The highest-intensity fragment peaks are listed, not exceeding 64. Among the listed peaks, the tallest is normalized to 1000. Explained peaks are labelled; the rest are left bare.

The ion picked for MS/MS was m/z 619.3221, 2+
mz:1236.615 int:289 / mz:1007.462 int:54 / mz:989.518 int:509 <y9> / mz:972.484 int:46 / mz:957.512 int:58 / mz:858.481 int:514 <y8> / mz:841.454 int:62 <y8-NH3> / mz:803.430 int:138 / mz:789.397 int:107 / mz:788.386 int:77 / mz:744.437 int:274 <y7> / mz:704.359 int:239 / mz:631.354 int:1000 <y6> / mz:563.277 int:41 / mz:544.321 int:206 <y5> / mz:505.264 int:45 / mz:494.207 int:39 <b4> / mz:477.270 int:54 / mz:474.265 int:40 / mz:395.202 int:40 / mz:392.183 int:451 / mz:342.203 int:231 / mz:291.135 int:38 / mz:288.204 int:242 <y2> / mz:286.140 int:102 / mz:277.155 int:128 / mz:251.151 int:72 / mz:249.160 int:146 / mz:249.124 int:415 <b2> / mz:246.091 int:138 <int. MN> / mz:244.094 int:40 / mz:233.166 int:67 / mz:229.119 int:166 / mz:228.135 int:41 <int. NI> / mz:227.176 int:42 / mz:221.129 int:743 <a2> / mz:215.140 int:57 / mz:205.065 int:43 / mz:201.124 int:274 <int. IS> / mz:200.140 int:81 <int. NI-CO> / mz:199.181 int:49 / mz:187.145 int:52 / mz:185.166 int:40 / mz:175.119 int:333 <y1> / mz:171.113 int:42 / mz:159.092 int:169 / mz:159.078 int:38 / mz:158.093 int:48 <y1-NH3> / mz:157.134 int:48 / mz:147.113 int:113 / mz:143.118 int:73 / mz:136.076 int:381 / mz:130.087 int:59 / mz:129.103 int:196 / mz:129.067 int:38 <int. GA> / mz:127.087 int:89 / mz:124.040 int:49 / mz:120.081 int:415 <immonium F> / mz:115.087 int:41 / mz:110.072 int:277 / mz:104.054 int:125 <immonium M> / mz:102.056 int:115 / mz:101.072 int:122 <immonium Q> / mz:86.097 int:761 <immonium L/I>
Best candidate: TFMNISGAQIR - 99%
Elemental formula: C53H88N16O16S; Cleavages seen: 7 of 10; Order not fixed by the main ion series: T1-F2, G7-Q9

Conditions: The sample was prepared from Enterobacter cloacae. Sample details: strain: ATCC 23355; material: cell lysate; extract: streptavidin enrichment of click-labelled proteins. The sample was digested using trypsin. Recorded on Q Exactive Plus. Fragments with a clear isotope pattern were recalculated as singly charged ions.